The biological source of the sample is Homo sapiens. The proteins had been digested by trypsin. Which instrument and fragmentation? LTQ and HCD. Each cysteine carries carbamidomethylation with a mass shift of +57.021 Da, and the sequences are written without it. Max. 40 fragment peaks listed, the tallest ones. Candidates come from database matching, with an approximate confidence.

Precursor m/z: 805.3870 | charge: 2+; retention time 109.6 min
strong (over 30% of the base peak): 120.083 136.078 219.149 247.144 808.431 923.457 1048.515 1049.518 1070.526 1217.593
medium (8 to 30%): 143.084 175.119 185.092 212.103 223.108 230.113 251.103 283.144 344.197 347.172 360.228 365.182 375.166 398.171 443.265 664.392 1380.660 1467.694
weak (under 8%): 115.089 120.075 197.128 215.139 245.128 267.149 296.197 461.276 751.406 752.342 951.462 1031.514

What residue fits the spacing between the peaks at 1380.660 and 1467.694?
Subtraction gives 87.034, which matches the residue mass of serine (S) (87.032).

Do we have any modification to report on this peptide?
No reportable modification.

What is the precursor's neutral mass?
1608.759 Da, calculated as (m/z − 1.00728) × 2.

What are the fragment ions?
175.119 [y1 +R], 751.406 [y7], 808.431 [y8 +G], 923.457 [y9 +D], 1070.526 [y10 +F], 1217.593 [y11 +F], 1380.660 [y12 +Y], 1467.694 [y13 +S], 230.113 [b3 +AAS], 212.103 [b3-H2O], 375.166 [b4-H2O], 223.108 [internal SY-CO], 251.103 [internal SY], 398.171 [internal SYF]

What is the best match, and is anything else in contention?
AASYFFDGSGYAVVR
ID confidence: high

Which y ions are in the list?
y1, y7, y8, y9, y10, y11, y12 and y13.

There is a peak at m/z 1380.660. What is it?
The peak at m/z 1380.660 comes from y12, that is, the last 12 residues (YFFDGSGYAVVR), charge 1+.